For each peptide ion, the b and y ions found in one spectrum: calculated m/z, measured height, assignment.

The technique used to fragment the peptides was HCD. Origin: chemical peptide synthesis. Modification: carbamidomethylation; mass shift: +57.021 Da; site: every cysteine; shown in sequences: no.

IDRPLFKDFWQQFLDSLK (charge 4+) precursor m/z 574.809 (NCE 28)
* [147.113,30] "y1"
* [347.229,50] "y3"
* [361.708,30] "y6 2+"
* [385.219,40] "b3"
* [440.236,110] "b10 3+"
* [462.256,140] "y4"
* [482.922,110] "b11 3+"
* [525.609,30] "b12 3+"
* [566.811,110] "b9 2+"
* [575.340,1000] "y5"
* [595.356,20] "b5"
* [659.851,220] "b10 2+"
* [717.374,90] "b17 3+"
* [722.408,400] "y6"
* [723.880,140] "b11 2+"
* [728.381,30] "y17 3+"
* [742.425,80] "b6"
* [787.909,90] "b12 2+"
* [850.467,140] "y7"
* [861.444,30] "b13 2+"
* [985.547,30] "b8"

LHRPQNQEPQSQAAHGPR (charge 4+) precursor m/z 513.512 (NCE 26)
* [233.630,118] "y4 2+"
* [251.150,212] "b2"
* [269.148,71] "y5 2+"
* [272.172,35] "y2"
* [304.667,35] "y6 2+"
* [316.685,35] "b5 2+"
* [329.193,177] "y3"
* [350.181,141] "y10 3+"
* [373.706,59] "b6 2+"
* [407.251,94] "b3"
* [410.211,35] "b10 3+"
* [412.212,94] "y8 2+"
* [437.736,212] "b7 2+"
* [439.222,94] "b11 3+"
* [466.252,247] "y4"
* [476.241,71] "y9 2+"
* [481.908,24] "b12 3+"
* [502.257,894] "b8 2+"
* [505.587,59] "b13 3+"
* [524.768,1000] "y10 2+"
* [537.289,165] "y5"
* [548.933,129] "y15 3+"
* [550.783,59] "b9 2+"
* [574.952,35] "b15 3+"
* [589.289,82] "y11 2+"
* [600.966,706] "y16 3+"
* [608.326,188] "y6"
* [614.813,153] "b10 2+"
* [646.653,400] "y17 3+"
* [653.318,47] "y12 2+"
* [658.329,71] "b11 2+"
* [710.340,35] "y13 2+"
* [722.358,71] "b12 2+"
* [736.385,59] "y7"
* [746.406,24] "b6"
* [757.877,82] "b13 2+"
* [793.395,71] "b14 2+"
* [822.896,24] "y15 2+"
* [823.417,153] "y8"
* [1003.507,59] "b8"
* [1048.528,24] "y10"

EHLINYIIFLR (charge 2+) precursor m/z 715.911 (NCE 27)
* [175.119,100] "y1"
* [267.109,1000] "b2"
* [288.203,50] "y2"
* [380.193,910] "b3"
* [435.271,200] "y3"
* [493.277,180] "b4"
* [548.355,200] "y4"
* [607.320,60] "b5"
* [651.390,240] "y10 2+"
* [661.440,230] "y5"
* [770.383,90] "b6"
* [824.503,300] "y6"
* [883.467,40] "b7"
* [938.546,930] "y7"
* [996.551,60] "b8"
* [1051.630,890] "y8"
* [1143.620,10] "b9"
* [1164.714,880] "y9"

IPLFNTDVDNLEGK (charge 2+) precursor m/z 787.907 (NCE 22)
* [147.113,20] "y1"
* [204.134,160] "y2"
* [211.144,150] "b2"
* [324.228,110] "b3"
* [333.177,70] "y3"
* [446.261,20] "y4"
* [471.297,90] "b4"
* [560.304,100] "y5"
* [585.340,50] "b5"
* [675.331,50] "y6"
* [682.838,50] "y12 2+"
* [686.387,30] "b6"
* [731.365,1000] "y13 2+"
* [774.399,80] "y7"
* [801.414,50] "b7"
* [889.426,60] "y8"
* [900.483,30] "b8"
* [990.474,80] "y9"
* [1015.509,60] "b9"
* [1104.517,170] "y10"
* [1129.552,30] "b10"
* [1242.636,20] "b11"
* [1251.585,150] "y11"
* [1364.669,100] "y12"
* [1371.679,70] "b12"
* [1428.701,10] "b13"

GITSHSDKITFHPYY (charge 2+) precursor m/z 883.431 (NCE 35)
* [171.113,202] "b2"
* [182.081,79] "y1"
* [272.160,124] "b3"
* [345.145,843] "y2"
* [442.197,1000] "y3"
* [496.251,191] "b5"
* [579.256,124] "y4"
* [583.283,146] "b6"
* [662.836,247] "b12 2+"
* [698.310,180] "b7"
* [704.338,101] "y11 2+"
* [711.362,56] "b13 2+"
* [747.854,45] "y12 2+"
* [792.894,56] "b14 2+"
* [798.378,56] "y13 2+"
* [826.405,180] "b8"
* [827.372,112] "y6"
* [939.489,124] "b9"
* [940.456,45] "y7"
* [1040.537,101] "b10"
* [1068.551,67] "y8"
* [1183.578,56] "y9"
* [1187.605,157] "b11"
* [1270.610,180] "y10"
* [1324.664,382] "b12"
* [1494.701,34] "y12"

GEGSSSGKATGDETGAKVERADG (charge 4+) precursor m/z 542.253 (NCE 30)
* [187.071,170] "b2"
* [244.093,20] "b3"
* [387.709,20] "y7 2+"
* [451.738,10] "y9 2+"
* [502.262,60] "y10 2+"
* [547.247,20] "y5"
* [554.608,20] "y17 3+"
* [566.783,50] "y11 2+"
* [583.618,70] "y18 3+"
* [612.629,140] "y19 3+"
* [624.297,20] "y12 2+"
* [635.636,30] "b20 3+"
* [641.640,100] "y20 3+"
* [646.315,50] "y6"
* [652.807,80] "y13 2+"
* [660.647,1000] "y21 3+"
* [697.658,40] "b22 3+"
* [703.331,70] "y14 2+"
* [738.850,90] "y15 2+"
* [774.410,20] "y7"
* [831.408,30] "y17 2+"
* [902.469,20] "y9"

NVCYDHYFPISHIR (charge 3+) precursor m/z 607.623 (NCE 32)
* [175.119,90] "y1"
* [214.119,160] "b2"
* [256.651,20] "y4 2+"
* [288.203,50] "y2"
* [361.719,170] "y6 2+"
* [374.149,40] "b3"
* [395.153,20] "b6 2+"
* [425.262,80] "y3"
* [435.253,30] "y7 2+"
* [512.294,410] "y4"
* [585.314,180] "y9 2+"
* [625.378,120] "y5"
* [642.828,70] "y10 2+"
* [722.431,980] "y6"
* [724.359,110] "y11 2+"
* [789.298,60] "b6"
* [804.375,1000] "y12 2+"
* [853.909,50] "y13 2+"
* [869.499,440] "y7"
* [952.362,70] "b7"
* [1032.562,260] "y8"
* [1099.430,70] "b8"
* [1169.621,50] "y9"
* [1284.648,30] "y10"

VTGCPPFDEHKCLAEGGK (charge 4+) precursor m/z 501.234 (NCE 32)
* [131.081,20] "y3 2+"
* [147.113,60] "y1"
* [201.123,170] "b2"
* [204.134,30] "y2"
* [261.156,150] "y3"
* [390.198,90] "y4"
* [418.175,60] "b4"
* [431.726,40] "y8 2+"
* [461.235,80] "y5"
* [496.570,70] "y13 3+"
* [500.256,70] "y9 2+"
* [515.228,40] "b5"
* [528.921,490] "y14 3+"
* [564.777,40] "y10 2+"
* [574.320,50] "y6"
* [582.264,40] "y15 3+"
* [612.281,20] "b6"
* [622.290,120] "y11 2+"
* [695.825,150] "y12 2+"
* [734.350,140] "y7"
* [744.351,510] "y13 2+"
* [792.877,1000] "y14 2+"
* [862.445,60] "y8"
* [872.893,10] "y15 2+"
* [999.504,30] "y9"
* [1128.547,20] "y10"

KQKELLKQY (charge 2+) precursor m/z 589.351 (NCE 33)
* [182.081,169] "y1"
* [257.161,288] "b2"
* [310.140,390] "y2"
* [385.256,119] "b3"
* [434.784,271] "b7 2+"
* [438.235,424] "y3"
* [498.814,916] "b8 2+"
* [514.298,85] "b4"
* [525.303,51] "y8 2+"
* [551.319,119] "y4"
* [627.382,288] "b5"
* [664.403,85] "y5"
* [740.466,1000] "b6"
* [793.445,85] "y6"
* [868.561,560] "b7"
* [921.540,458] "y7"
* [996.620,34] "b8"
* [1049.599,119] "y8"